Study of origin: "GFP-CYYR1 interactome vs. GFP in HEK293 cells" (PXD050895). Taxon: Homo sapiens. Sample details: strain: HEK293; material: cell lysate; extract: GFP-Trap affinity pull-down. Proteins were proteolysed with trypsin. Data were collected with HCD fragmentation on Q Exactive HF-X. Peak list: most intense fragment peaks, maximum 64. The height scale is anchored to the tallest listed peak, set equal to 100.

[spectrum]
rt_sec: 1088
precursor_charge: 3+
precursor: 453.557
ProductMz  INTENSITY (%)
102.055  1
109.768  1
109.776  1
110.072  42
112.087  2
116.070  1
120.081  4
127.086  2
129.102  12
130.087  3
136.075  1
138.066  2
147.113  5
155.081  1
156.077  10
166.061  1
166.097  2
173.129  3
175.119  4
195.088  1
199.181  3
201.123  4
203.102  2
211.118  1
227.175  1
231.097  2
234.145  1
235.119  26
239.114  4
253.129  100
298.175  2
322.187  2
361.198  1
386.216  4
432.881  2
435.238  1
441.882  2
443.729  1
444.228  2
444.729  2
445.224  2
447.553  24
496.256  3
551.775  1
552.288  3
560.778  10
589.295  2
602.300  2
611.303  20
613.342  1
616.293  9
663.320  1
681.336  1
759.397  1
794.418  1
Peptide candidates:
- HTENTFSRPGGR, probability 0.90
Calculated mass: 1357.6487 Da | Intensity explained: 36% | Cleavages seen: 5 of 11 | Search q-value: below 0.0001 | Protein: Caldesmon (CALD1, Q05682) | Organism: Homo sapiens | Neutral mass: 1357.649 Da | Residues whose order the peaks leave open: N4-R8, P9-G11
Peak annotations:
175.119	y1 +R
386.216	y4 +PGG
496.256	y9++
560.778	y10++ +E
611.303	y11++ +T
239.114	b2 +HT
759.397	y7-NH3
551.775	y10-H2O++
602.300	y11-H2O++
211.118	a2
447.553	prec-H2O+++
102.055	imm E
110.072	imm H
112.087	imm R-NH3
120.081	imm F